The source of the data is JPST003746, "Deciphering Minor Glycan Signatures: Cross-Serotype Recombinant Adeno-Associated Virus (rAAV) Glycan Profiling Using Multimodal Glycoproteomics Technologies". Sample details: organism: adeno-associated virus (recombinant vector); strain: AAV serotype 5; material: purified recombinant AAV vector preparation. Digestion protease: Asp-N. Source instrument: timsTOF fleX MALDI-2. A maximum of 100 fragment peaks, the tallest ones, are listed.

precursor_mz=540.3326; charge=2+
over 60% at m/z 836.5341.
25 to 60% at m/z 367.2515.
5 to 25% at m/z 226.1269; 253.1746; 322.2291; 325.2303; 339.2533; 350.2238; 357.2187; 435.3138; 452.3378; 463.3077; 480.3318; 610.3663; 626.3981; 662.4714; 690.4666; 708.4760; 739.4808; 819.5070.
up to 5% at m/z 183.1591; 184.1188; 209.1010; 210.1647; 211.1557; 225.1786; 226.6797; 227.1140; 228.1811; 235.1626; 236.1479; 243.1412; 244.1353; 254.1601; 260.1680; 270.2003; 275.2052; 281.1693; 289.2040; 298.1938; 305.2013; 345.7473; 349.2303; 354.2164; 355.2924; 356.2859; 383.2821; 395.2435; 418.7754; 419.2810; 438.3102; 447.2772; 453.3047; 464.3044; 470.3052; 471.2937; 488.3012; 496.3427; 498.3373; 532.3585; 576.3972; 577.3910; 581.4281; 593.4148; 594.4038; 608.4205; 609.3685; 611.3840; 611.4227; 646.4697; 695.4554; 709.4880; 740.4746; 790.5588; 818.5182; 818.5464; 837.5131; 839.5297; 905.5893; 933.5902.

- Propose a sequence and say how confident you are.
  1) DKPLRLPLQ (confidence 99%)

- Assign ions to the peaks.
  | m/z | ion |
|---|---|
| 836.5341 | y7 |
| 739.4808 | y6 |
| 480.3318 | int(PLRL) |
| 690.4666 | int(PLRLPL) |
| 819.5070 | y7-NH3 |
| 626.3981 | y5 |
| 357.2187 | y3 |
| 610.3663 | b5 |
| 905.5893 | a8 |
| 933.5902 | b8 |
| 418.7754 | y7 2+ |
| 470.3052 | y4 |
| 609.3685 | y5-NH3 |

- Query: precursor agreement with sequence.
  Since the calculated m/z is 540.3322, the error works out to +0.7 ppm.